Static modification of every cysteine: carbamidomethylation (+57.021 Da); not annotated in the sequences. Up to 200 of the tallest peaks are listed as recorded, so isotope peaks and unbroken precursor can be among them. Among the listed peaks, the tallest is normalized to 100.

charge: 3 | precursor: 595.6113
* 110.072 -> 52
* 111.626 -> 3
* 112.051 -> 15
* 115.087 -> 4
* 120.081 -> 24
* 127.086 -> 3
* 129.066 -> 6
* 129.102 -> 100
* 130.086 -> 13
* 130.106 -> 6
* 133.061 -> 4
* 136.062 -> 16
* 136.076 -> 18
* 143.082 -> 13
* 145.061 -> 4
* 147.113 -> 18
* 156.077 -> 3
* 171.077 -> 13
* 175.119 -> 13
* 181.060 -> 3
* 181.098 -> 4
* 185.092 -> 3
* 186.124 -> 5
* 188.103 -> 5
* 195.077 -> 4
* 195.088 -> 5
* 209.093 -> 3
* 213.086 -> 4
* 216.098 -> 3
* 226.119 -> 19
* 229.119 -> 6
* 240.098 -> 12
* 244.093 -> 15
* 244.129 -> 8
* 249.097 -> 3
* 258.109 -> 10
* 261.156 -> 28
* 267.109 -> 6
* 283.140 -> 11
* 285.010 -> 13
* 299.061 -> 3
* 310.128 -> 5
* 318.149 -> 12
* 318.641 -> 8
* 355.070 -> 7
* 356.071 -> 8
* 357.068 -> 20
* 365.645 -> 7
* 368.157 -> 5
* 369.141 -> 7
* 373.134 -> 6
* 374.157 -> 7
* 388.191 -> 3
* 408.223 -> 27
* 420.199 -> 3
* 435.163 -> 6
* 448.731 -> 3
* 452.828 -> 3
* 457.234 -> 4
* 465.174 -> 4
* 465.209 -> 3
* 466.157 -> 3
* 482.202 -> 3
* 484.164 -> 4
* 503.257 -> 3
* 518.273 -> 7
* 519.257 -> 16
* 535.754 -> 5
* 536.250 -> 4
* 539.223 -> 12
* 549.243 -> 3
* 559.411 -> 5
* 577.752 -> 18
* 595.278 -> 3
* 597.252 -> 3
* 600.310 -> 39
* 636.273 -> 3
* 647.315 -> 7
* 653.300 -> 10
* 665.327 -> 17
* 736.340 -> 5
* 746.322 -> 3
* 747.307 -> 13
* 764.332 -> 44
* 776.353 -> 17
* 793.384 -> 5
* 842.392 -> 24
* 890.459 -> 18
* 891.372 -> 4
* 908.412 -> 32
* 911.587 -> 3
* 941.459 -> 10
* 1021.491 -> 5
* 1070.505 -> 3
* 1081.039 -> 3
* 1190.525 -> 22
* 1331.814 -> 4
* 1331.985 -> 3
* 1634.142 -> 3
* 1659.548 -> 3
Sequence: NTEHGPQIDQEQFNK
Match confidence: secure, 99%
Precursor error: -0.3 ppm | Bond coverage: 11 of 14 | Order not fixed by the main ion series: N1-T2, E3-H4, E11-Q12
Peak identities:
| m/z | ion |
|---|---|
| 129.10 | y1-H2O |
| 110.07 | imm. H |
| 764.33 | b7 |
| 908.41 | y7 |
| 261.16 | y2 |
| 408.22 | y3 |
| 120.08 | imm. F |
| 147.11 | y1 |
| 776.35 | y6-NH3 |
| 665.33 | y5 |
| 519.26 | y4-NH3 |
| 130.09 | y1-NH3 |
| 747.31 | b7-NH3 |
| 539.22 | b5 |
| 283.14 | internal GPQ |
| 244.13 | y2-NH3 |
| 318.64 | b6++ |
| 647.32 | y5-H2O |
| 374.16 | b7-NH3++ |
| 518.27 | y4-H2O |
| 130.11 | y1-H2O iso1 |
| 373.13 | internal DQE |
| 368.16 | internal TEH |
| 736.34 | a7 |
| 793.38 | y6 |
| 310.13 | b6-NH3++ |
| 1021.49 | y8 |
| 188.10 | a2 |
| 465.17 | b4-NH3 |
| 388.19 | y6-H2O++ |
| 636.27 | b6 |
| 420.20 | internal HGPQ |
| 746.32 | b7-H2O |
| 216.10 | b2 |
| 482.20 | b4 |

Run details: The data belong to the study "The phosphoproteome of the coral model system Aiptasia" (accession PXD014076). The sample comes from Exaiptasia diaphana. Phosphoproteomics of the sea anemone Aiptasia comparing aposymbiotic (symbiont-free) and symbiotic anemones. Sample details: material: whole anemones; extract: TiO2 phosphopeptide enrichment after high pH fractionation. Digestion of the proteins employed trypsin. Where isotope peaks gave a fragment's charge, it was converted to its singly charged m/z.